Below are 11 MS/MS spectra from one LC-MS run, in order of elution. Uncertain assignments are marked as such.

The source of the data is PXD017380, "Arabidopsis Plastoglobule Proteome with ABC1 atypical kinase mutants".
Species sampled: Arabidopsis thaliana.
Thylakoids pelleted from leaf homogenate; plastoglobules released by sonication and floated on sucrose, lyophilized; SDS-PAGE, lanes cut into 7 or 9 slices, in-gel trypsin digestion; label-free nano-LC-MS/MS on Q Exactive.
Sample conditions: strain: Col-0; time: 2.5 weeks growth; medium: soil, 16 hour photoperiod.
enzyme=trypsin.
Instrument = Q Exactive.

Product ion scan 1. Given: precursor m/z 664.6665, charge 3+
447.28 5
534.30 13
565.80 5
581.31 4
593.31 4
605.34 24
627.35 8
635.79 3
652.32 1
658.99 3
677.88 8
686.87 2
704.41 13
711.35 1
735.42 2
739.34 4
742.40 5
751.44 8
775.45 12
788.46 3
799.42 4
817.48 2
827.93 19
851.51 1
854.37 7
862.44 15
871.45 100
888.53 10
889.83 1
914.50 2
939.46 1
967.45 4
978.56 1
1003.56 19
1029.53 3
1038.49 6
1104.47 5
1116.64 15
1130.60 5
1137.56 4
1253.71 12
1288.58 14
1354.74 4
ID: SYSGNETHLDLAVASGSKR (near certain)
Fragment annotation:
m/z 447.28: y4
m/z 534.30: y5 +S
m/z 605.34: y6 +A
m/z 704.41: y7 +V
m/z 775.45: y8 +A
m/z 888.53: y9 +L
m/z 1003.56: y10 +D
m/z 1116.64: y11 +L
m/z 1253.71: y12 +H
m/z 627.35: y12^2
m/z 1354.74: y13 +T
m/z 677.88: y13^2
m/z 742.40: y14^2 +E
m/z 799.42: y15^2 +N
m/z 827.93: y16^2 +G
m/z 871.45: y17^2 +S
m/z 581.31: y17^3
m/z 1104.47: b10
m/z 1288.58: b12 +LA
m/z 862.44: y17-H2O^2
m/z 635.79: b12-H2O^2
m/z 658.99: parent-NH3^3

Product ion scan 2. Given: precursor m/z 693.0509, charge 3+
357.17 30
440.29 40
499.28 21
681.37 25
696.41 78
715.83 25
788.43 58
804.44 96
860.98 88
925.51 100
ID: NLELSEPIKQHVEEKVGK (toss-up)
Fragment annotation:
m/z 925.51: y8
m/z 696.41: y12^2
m/z 804.44: y14^2 +SE
m/z 860.98: y15^2 +L
m/z 357.17: b3 +NLE

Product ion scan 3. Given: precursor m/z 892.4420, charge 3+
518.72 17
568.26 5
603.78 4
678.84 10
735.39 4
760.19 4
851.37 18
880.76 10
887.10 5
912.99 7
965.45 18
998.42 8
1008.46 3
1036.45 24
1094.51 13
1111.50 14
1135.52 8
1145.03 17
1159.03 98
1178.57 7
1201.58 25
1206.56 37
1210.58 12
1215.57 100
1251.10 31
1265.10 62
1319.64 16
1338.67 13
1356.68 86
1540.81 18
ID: GRGGSTGYDNAVALPAGGRGDEEELVK (very likely)
Fragment annotation:
m/z 1356.68: y13
m/z 678.84: y13^2
m/z 735.39: y14^2 +L
m/z 1540.81: y15 +A
m/z 912.99: y18^2 +NAV
m/z 851.37: b9
m/z 1036.45: b11 +NA
m/z 518.72: b11^2
m/z 1135.52: b12 +V
m/z 568.26: b12^2
m/z 1206.56: b13 +A
m/z 603.78: b13^2
m/z 1319.64: b14 +L
m/z 965.45: b21^2
m/z 1094.51: b23^2 +EE
m/z 1159.03: b24^2 +E
m/z 1215.57: b25^2 +L
m/z 1265.10: b26^2 +V
m/z 1338.67: y13-H2O

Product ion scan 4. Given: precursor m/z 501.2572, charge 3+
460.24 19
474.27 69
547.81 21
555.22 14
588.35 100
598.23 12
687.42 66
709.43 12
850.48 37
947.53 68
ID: FMEFPYVSPTRK (very likely)
Fragment annotation:
m/z 588.35: y5
m/z 687.42: y6 +V
m/z 850.48: y7 +Y
m/z 947.53: y8 +P
m/z 474.27: y8^2
m/z 547.81: y9^2 +F
m/z 555.22: b4

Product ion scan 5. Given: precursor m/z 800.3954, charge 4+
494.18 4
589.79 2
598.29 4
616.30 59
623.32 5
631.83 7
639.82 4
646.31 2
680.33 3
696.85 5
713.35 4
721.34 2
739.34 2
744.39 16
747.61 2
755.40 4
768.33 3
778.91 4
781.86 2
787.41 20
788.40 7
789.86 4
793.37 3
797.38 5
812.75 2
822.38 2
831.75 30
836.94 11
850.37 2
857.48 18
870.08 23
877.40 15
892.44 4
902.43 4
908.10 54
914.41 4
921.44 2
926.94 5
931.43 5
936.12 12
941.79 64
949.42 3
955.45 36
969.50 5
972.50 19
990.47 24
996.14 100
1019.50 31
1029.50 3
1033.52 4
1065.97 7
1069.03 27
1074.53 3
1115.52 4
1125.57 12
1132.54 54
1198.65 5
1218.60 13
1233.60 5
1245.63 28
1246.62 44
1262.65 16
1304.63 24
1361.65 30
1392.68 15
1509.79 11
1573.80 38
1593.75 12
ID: LVYTNDGGEIVKGVC[+57.0215]SNFLC[+57.0215]DLKPGDEAK (near certain)
Fragment annotation:
m/z 616.30: y6
m/z 744.39: y7 +K
m/z 857.48: y8 +L
m/z 972.50: y9 +D
m/z 1132.54: y10 +C[+57.0215]
m/z 1245.63: y11 +L
m/z 623.32: y11^2
m/z 1392.68: y12 +F
m/z 696.85: y12^2
m/z 797.38: y14^2 +SN
m/z 877.40: y15^2 +C[+57.0215]
m/z 926.94: y16^2 +V
m/z 955.45: y17^2 +G
m/z 1019.50: y18^2 +K
m/z 1069.03: y19^2 +V
m/z 1125.57: y20^2 +I
m/z 1218.60: y22^2 +GE
m/z 812.75: y22^3
m/z 831.75: y23^3 +G
m/z 1304.63: y24^2 +D
m/z 870.08: y24^3
m/z 1361.65: y25^2 +N
m/z 908.10: y25^3
m/z 941.79: y26^3 +T
m/z 996.14: y27^3 +Y
m/z 949.42: b9
m/z 598.29: y6-H2O
m/z 1115.52: y10-NH3
m/z 931.43: b9-H2O

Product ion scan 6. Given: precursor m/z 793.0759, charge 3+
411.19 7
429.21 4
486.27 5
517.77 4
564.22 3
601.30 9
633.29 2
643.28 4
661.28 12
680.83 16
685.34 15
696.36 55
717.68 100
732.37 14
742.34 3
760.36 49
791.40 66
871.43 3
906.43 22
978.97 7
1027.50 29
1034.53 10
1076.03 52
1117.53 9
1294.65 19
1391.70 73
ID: LLPPTDSYVPPYKDPWRFW (very likely)
Fragment annotation:
m/z 791.40: y5
m/z 906.43: y6 +D
m/z 1034.53: y7 +K
m/z 517.77: y7^2
m/z 1294.65: y9 +PY
m/z 1391.70: y10 +P
m/z 696.36: y10^2
m/z 978.97: y15^2
m/z 1027.50: y16^2 +P
m/z 685.34: y16^3
m/z 1076.03: y17^2 +P
m/z 717.68: y17^3
m/z 411.19: int. PPTD
m/z 486.27: int. PPYK
m/z 601.30: int. PPYKD
m/z 661.28: int. PPTDSY

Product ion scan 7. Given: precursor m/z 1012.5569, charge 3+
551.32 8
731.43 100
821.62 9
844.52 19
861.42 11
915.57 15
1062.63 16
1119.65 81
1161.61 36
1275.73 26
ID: GNLIGINTAIFTQTGTSAGVGFAIPSSTVLK (toss-up)
Fragment annotation:
m/z 731.43: y7
m/z 844.52: y8 +I
m/z 915.57: y9 +A
m/z 1062.63: y10 +F
m/z 1119.65: y11 +G
m/z 1275.73: y13 +GV
m/z 551.32: b6-NH3

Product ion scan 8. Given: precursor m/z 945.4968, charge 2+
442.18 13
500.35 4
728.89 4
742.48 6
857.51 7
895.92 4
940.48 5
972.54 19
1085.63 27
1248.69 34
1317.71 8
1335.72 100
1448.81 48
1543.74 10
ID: FFM[+15.9949]ISYLDDEILIVR (near certain)
Fragment annotation:
m/z 857.51: y7
m/z 972.54: y8 +D
m/z 1085.63: y9 +L
m/z 1248.69: y10 +Y
m/z 1335.72: y11 +S
m/z 1448.81: y12 +I
m/z 442.18: b3 +FFM[+15.9949]
m/z 1317.71: y11-H2O

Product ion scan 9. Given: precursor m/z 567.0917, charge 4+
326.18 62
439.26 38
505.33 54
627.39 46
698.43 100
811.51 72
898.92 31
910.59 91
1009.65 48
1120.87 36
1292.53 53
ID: YVPLDLLQGASVVVLANLKPR (very likely)
Fragment annotation:
m/z 627.39: y5
m/z 698.43: y6 +A
m/z 811.51: y7 +L
m/z 910.59: y8 +V
m/z 1009.65: y9 +V
m/z 505.33: y9^2

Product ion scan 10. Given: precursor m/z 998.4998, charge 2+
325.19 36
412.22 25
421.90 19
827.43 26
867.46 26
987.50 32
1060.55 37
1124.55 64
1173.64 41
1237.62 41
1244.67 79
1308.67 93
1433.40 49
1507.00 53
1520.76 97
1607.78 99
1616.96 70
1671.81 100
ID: NPLSFEALFENALLM[+15.9949]DR (very likely)
Fragment annotation:
m/z 1124.55: y9
m/z 1237.62: y10 +L
m/z 1308.67: y11 +A
m/z 1671.81: y14 +SFE
m/z 325.19: b3 +NPL
m/z 412.22: b4 +S
m/z 1060.55: y9-CH4SO
m/z 1173.64: y10-CH4SO
m/z 1244.67: y11-CH4SO

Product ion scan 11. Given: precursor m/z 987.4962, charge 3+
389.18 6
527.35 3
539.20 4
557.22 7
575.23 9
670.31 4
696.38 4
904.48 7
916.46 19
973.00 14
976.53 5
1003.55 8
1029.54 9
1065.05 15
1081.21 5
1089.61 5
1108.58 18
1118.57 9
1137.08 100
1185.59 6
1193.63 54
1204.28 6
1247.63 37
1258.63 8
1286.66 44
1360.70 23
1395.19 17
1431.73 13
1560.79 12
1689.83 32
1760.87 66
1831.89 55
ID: ATDTGEIGSALLAAEEAIEDVEETERLK (near certain)
Fragment annotation:
m/z 904.48: y7
m/z 1003.55: y8 +V
m/z 1118.57: y9 +D
m/z 1247.63: y10 +E
m/z 1360.70: y11 +I
m/z 1431.73: y12 +A
m/z 1560.79: y13 +E
m/z 1689.83: y14 +E
m/z 1760.87: y15 +A
m/z 1831.89: y16 +A
m/z 916.46: y16^2
m/z 973.00: y17^2 +L
m/z 1029.54: y18^2 +L
m/z 1065.05: y19^2 +A
m/z 1108.58: y20^2 +S
m/z 1137.08: y21^2 +G
m/z 1193.63: y22^2 +I
m/z 1286.66: y24^2 +GE
m/z 575.23: b6
m/z 557.22: b6-H2O
m/z 670.31: b7-H2O